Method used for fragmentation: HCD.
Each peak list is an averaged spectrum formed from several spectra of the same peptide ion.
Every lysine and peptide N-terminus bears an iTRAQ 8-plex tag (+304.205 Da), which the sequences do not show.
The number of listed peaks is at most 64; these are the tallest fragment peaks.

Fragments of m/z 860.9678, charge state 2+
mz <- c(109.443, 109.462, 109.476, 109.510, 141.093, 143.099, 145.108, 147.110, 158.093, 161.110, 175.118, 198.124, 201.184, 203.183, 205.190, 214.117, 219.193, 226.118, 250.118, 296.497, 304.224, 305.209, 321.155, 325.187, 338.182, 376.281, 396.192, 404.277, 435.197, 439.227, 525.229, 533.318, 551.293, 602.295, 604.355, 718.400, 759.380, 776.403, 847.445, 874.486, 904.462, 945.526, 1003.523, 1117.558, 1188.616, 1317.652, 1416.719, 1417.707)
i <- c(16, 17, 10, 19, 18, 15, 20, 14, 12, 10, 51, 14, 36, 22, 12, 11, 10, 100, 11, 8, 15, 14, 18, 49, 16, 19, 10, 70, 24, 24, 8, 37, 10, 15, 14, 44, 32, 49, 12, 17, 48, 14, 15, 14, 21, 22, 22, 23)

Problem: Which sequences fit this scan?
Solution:
* VEANVGAPQVNYR	99%

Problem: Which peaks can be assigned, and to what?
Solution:
y1+: 175.12
y2+: 338.18
y4+: 551.29
y6+: 776.40
y7+: 847.45
y8+: 904.46
y9+: 1003.52
y10+: 1117.56
y11+: 1188.62
y12+: 1317.65
b1+: 404.28
b2+: 533.32
b3+: 604.36
b4+: 718.40
b6+: 874.49
b7+: 945.53
y1-NH3+: 158.09
y2-NH3+: 321.16
y3-NH3+: 435.20
y6-NH3+: 759.38
a1+: 376.28
internal-PQ-CO: 198.12
internal-NV: 214.12
internal-PQ: 226.12
internal-PQV: 325.19
internal-PQVN: 439.23
internal-PQVNY: 602.30
tag ion: 305.21

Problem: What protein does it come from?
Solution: Elongation factor G, chloroplastic (CPEFG, Q9SI75), residues 558 to 570.